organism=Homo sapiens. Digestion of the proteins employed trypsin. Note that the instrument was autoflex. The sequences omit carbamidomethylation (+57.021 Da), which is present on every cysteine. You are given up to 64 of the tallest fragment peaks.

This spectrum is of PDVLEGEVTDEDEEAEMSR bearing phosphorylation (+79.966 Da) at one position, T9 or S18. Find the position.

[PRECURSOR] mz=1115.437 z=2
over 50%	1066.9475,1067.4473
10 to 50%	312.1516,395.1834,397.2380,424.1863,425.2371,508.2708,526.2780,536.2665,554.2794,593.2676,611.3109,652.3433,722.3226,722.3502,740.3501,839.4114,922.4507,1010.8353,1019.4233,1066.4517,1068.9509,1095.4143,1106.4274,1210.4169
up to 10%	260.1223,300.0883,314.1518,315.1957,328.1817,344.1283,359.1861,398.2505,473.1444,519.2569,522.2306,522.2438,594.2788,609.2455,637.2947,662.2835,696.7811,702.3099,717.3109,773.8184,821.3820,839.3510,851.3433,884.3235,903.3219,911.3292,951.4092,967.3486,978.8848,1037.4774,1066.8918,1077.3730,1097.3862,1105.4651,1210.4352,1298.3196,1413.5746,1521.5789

The peptide is PDVLEGEVT(+79.97)DEDEEAEMSR, with the modification on T9. The fragment evidence, y5 at 593.2676, y7 at 851.3433 and y9 at 1095.4143, agrees with T9 but not with S18.

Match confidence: very strong, 99%
Ions assigned: 312.1516 [b3], 425.2371 [b4], 522.2306 [y4], 536.2665 [b5-H2O], 554.2794 [b5], 593.2676 [y5], 611.3109 [b6], 696.7811 [y12-H3PO4^2+], 722.3226 [y6], 740.3501 [b7], 839.4114 [b8], 851.3433 [y7], 903.3219 [y15^2+], 922.4507 [b9-H3PO4], 1037.4774 [b10-H3PO4], 1066.4517 [precursor-H3PO4^2+], 1066.8918 [y18^2+], 1066.9475 [precursor-H3PO4^2+ iso1], 1067.4473 [precursor-H3PO4^2+ iso2], 1095.4143 [y9], 1106.4274 [precursor-H2O^2+], 1210.4352 [y10], 1521.5789 [y13-H3PO4]